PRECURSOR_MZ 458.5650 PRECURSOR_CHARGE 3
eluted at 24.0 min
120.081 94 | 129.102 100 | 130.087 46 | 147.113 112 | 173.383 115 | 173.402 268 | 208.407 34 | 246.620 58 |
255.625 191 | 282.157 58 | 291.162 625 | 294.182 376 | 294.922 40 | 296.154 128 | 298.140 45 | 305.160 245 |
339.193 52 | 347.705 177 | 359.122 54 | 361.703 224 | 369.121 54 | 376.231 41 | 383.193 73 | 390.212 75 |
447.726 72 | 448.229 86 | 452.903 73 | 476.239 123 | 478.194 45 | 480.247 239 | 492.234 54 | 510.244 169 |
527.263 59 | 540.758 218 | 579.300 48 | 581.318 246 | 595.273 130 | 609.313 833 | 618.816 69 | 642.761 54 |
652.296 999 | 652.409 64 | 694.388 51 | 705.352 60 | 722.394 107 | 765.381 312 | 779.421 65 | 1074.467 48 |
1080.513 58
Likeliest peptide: HRESVLGDGEFK
Assignment confidence: 99%
Modified residues: none
Formula: C59H92N18O20
Monoisotopic mass: 1372.6735 Da
Precursor error: -0.3 ppm
Intensity explained: 73%
Bonds covered: 9 of 11
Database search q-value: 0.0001
Precursor neutral mass: 1372.673 Da
Order not shown by the fragments: R2-S4
Peaks accounted for: {"y6": 652.296, "b5": 609.313, "y2": 294.182, "y7": 765.381, "a5": 581.318, "b5^2": 305.160, "y4": 480.247, "b6^2": 361.703, "b10^2": 540.758, "b4^2": 255.625, "b4": 510.244, "y5": 595.273, "b5-H2O^2": 296.154, "b9^2": 476.239, "y1": 147.113, "b6": 722.394, "y1-H2O": 129.102, "Imm-F": 120.081, "b7^2": 390.212, "y7^2": 383.193, "b8^2": 447.726, "y11^2": 618.816, "b7": 779.421, "b10": 1080.513, "b4-H2O^2": 246.620, "b4-H2O": 492.234, "int(GDGE)": 359.122, "y1-NH3": 130.087, "y5^2": 298.140}

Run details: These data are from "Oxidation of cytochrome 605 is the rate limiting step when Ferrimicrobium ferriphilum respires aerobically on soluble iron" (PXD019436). The sample material stems from Ferrimicrobium acidiphilum DSM 19497. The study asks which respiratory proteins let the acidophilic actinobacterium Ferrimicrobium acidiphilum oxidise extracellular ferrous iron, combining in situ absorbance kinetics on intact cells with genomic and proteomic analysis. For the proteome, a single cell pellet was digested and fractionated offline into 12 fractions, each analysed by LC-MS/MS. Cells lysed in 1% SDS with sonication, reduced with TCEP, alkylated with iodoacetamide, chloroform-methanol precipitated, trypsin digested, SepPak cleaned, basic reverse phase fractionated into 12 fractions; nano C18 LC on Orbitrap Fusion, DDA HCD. Experimental condition: run type: fraction series; strain: DSM 19497; material: cells; fraction: basic reverse phase fraction 04. Digestion: trypsin. Precursors were fragmented using HCD; instrument: Orbitrap Fusion.